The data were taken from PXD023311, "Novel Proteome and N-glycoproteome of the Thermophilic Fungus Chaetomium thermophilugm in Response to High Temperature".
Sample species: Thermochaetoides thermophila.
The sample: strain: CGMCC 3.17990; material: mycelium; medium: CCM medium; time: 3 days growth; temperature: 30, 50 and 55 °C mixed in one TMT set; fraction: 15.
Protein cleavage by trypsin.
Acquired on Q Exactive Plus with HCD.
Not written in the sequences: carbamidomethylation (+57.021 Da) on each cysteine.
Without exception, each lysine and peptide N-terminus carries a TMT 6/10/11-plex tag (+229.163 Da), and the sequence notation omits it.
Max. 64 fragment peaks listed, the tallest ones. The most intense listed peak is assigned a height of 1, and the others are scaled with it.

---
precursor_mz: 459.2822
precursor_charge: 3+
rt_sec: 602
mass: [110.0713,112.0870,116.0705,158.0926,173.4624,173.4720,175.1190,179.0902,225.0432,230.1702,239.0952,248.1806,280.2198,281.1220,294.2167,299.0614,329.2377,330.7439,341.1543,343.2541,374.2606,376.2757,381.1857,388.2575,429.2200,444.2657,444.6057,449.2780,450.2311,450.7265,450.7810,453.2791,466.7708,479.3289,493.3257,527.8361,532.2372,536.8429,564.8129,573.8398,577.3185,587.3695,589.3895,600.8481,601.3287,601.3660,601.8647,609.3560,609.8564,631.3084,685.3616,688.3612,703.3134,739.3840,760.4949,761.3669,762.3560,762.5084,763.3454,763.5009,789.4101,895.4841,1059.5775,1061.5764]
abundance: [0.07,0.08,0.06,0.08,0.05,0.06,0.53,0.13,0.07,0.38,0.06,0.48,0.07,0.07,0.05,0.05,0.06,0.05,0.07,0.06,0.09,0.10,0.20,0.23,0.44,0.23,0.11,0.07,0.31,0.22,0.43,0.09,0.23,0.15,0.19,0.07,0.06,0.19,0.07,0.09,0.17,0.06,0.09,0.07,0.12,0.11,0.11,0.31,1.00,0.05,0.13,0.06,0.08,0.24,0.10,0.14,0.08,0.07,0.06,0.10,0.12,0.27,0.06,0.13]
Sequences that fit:
#1 KTSPLSER (prob. 99%)
Mass error: +0.8 ppm; Explained intensity: 25%; Backbone bonds with an ion: 6 of 7; Taxon: Chaetomium thermophilum; Order not shown by the fragments: P4-L5
Identified fragments: 112.0870 imm(R-NH3), 158.0926 y1-NH3, 175.1190 y1, 230.1702 tag ion, 294.2167 b1++, 388.2575 b3++, 453.2791 precursor-H2O+++, 493.3257 b5++, 527.8361 b6-H2O++, 536.8429 b6++, 601.3287 y5, 601.3660 b7++, 601.8647 b7++ isotope, 688.3612 y6, 789.4101 y7